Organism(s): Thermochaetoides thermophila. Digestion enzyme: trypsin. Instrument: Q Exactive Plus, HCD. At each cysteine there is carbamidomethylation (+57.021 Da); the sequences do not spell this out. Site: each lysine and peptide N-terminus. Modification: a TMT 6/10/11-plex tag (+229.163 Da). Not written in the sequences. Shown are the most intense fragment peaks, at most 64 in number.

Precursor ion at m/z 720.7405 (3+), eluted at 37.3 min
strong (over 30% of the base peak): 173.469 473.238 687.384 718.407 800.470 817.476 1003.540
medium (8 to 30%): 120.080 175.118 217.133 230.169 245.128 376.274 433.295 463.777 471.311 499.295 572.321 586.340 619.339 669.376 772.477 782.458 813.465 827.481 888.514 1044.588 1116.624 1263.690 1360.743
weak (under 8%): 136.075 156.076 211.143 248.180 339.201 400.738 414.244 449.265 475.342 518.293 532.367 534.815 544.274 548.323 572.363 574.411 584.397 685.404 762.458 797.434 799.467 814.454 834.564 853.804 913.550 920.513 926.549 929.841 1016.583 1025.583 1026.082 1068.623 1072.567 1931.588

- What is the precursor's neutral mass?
  Computed: 2159.200 Da. Method: (m/z − 1.00728) × 3.

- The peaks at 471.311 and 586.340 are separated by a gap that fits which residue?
  The gap comes to 115.029. The residue that fits is aspartate (D), residue mass 115.027.

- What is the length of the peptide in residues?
  17 residues in total.

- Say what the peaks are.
  120.080 -> imm. F | 175.118 -> y1 | 211.143 -> int(LP) | 217.133 -> int(PF-CO) | 230.169 -> tag ion | 245.128 -> int(PF) | 471.311 -> b2 | 473.238 -> int(PFLD) | 518.293 -> y4 | 544.274 -> int(PFLDA) | 586.340 -> b3 | 619.339 -> y5 | 669.376 -> b4-H2O | 687.384 -> b4 | 718.407 -> y6 | 772.477 -> a5 | 782.458 -> b5-H2O | 799.467 -> y7-H2O | 800.470 -> b5 | 817.476 -> y7 | 888.514 -> y8 | 1003.540 -> y9 | 1044.588 -> b7 | 1116.624 -> y10 | 1263.690 -> y11 | 1360.743 -> y12

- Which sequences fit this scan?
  {"QLDTLPFLDAVVTETLR": "99%"}